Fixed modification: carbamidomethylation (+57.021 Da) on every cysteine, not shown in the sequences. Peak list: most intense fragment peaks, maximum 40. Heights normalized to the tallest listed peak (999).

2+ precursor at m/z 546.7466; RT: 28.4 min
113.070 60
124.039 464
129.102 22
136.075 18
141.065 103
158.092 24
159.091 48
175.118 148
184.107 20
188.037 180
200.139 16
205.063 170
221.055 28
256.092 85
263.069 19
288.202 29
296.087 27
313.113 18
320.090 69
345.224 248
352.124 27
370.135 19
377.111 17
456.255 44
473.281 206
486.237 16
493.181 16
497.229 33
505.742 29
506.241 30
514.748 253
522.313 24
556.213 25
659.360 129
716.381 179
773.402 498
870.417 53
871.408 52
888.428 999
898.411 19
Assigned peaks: 175.118 [y1 +R], 288.202 [y2 +I], 345.224 [y3 +G], 473.281 [y4 +Q], 659.360 [y5 +W], 716.381 [y6 +G], 773.402 [y7 +G], 888.428 [y8 +D], 205.063 [b2 +GM[+15.9949]], 320.090 [b3 +D], 377.111 [b4 +G], 158.092 [y1-17], 456.255 [y4-17], 870.417 [y8-18], 871.408 [y8-17], 141.065 [b2-64], 256.092 [b3-64], 313.113 [b4-64], 370.135 [b5-64], 556.213 [b6-64], 514.748 [prec-64(2+)], 263.069 [int M[+15.9949]D], 159.091 [Imm-W]
Suggested sequence: GM[+15.9949]DGGWQGIR
ID confidence: secure
Modifications: oxidation on M2 | Theoretical neutral mass: 1091.4818 Da | Precursor mass error: -2.9 ppm | Matched intensity: 77% | Source protein: RagB/SusD domain protein (Fjoh_1406, A5FK32) | Taxon: Flavobacterium johnsoniae | Precursor neutral mass: 1091.479 Da | Residues whose order the peaks leave open: G1-M2

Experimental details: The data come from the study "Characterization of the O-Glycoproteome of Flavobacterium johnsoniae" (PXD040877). Species: Flavobacterium johnsoniae UW101. Experimental condition: strain: UW101; extract: SDS-PAGE gel bands, trypsin digest. For digestion, trypsin was used. MS instrument: Orbitrap Fusion Lumos.